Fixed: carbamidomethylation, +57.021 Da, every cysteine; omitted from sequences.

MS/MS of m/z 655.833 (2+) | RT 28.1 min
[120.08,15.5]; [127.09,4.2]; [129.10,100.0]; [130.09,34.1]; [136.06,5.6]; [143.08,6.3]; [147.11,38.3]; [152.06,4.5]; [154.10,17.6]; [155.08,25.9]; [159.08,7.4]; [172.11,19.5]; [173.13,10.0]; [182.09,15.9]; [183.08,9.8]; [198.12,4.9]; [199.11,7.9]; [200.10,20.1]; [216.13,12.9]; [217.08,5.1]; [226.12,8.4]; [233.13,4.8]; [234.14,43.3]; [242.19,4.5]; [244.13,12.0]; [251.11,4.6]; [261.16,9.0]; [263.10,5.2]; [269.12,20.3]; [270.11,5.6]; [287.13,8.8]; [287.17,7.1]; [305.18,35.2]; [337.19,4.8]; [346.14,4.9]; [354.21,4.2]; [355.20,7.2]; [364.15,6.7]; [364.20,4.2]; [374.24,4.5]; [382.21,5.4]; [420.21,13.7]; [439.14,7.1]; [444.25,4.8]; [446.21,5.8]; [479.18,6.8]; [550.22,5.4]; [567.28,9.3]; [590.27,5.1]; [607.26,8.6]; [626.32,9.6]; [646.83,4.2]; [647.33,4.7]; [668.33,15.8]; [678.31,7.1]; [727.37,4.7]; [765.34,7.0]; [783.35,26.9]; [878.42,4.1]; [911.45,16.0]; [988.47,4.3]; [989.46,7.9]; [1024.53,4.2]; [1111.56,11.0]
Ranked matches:
- QASLKDTFDASK: 0.99
Mods: none; Formula: C56H91N15O21; Calculated mass: 1309.6514 Da; Matched intensity: 76%; Backbone bonds with an ion: 10 of 11; Protein: Calponin-homology (CH) domain-containing protein (PROFUN_04164, A0A2P6NVT1); Position in protein: 232-243; Protein's organism: Planoprotostelium fungivorum; Measured neutral mass: 1309.651 Da; Residues the ladder does not order: Q1-A2
What each peak is: 120.08 (immonium F), 129.10 (y1-H2O), 130.09 (y1-NH3), 147.11 (y1), 159.08 (internal-AS), 172.11 (a2), 182.09 (b2-H2O), 183.08 (b2-NH3), 200.10 (b2), 216.13 (y2-H2O), 217.08 (internal-DT), 234.14 (y2), 242.19 (internal-LK), 244.13 (internal-KD), 263.10 (internal-FD), 269.12 (b3-H2O), 270.11 (b3-NH3), 287.13 (b3), 287.17 (y3-H2O), 305.18 (y3), 346.14 (internal-DTF-H2O), 364.15 (internal-DTF), 382.21 (b4-H2O), 420.21 (y4), 444.25 (internal-SLKD), 479.18 (internal-DTFD), 567.28 (y5), 626.32 (b6-NH3), 646.83 (precursor-H2O^2), 647.33 (precursor-NH3^2), 668.33 (y6), 727.37 (b7-NH3), 765.34 (y7-H2O), 783.35 (y7), 911.45 (y8), 988.47 (b9-H2O), 989.46 (b9-NH3), 1024.53 (y9), 1111.56 (y10)

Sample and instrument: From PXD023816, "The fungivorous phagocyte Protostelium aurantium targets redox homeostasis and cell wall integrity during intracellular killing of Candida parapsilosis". The study's record names Lodderomyces parapsilosis and Planoprotostelium fungivorum. The study examines how the fungivorous amoeba Protostelium aurantium kills the pathogenic yeast Candida parapsilosis. Intracellular vesicles (cytoplasmic granules) of amoebae fed on C. parapsilosis were isolated, acid-extracted and analysed by proteomics to identify fungolytic vesicular proteins. Sample details: material: amoeba trophozoite cytoplasmic granules; medium: 2 mM phosphate buffer with Candida parapsilosis as food; extract: 2% acetic acid extract of membrane pellet, 10 kDa concentrated. Digestion enzyme: trypsin. The peptides were measured on Q Exactive HF.